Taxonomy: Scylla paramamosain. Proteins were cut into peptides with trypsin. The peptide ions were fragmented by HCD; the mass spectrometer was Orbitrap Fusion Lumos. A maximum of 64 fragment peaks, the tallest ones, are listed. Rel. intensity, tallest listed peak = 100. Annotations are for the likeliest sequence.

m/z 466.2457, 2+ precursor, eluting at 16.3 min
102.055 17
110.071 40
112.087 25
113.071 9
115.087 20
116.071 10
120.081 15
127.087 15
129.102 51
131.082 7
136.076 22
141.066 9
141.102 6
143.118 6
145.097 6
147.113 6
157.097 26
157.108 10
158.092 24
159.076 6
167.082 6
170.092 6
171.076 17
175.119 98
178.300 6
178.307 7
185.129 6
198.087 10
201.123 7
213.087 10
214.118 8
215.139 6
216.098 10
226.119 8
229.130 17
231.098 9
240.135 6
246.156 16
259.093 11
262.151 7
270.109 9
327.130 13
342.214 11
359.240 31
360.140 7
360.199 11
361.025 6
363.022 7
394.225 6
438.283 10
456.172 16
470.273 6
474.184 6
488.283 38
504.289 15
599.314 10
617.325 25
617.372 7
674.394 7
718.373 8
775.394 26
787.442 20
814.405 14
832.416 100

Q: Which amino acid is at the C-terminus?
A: R, that is, arginine.

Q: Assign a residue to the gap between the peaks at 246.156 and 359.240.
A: With a residue mass of 113.084, leucine or isoleucine (L/I) matches the gap of 113.084.

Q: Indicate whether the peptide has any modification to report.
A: No.

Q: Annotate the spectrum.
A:
y1	175.119
y2	246.156
y3	359.240
y4	488.283
y5	617.325
y6	718.373
y7	775.394
y8	832.416
b2	157.097
b3	214.118
y1-18	157.108
y1-17	158.092
y2-17	229.130
y3-17	342.214
y4-18	470.273
y5-18	599.314
y8-18	814.405
a2	129.102
internal GT-28	131.082
internal GT-18	141.066
internal GT	159.076
internal LA	185.129
internal GGT-18	198.087
internal TE-18	213.087
internal GGT	216.098
internal TE	231.098
internal EE	259.093
internal TEE	360.140
immonium E	102.055
immonium R-17	112.087

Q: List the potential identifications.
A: VGGTEELAR (almost certain)

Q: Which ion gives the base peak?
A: m/z 832.416 is labelled y8, which refers to the last 8 residues (GGTEELAR), charge 1+.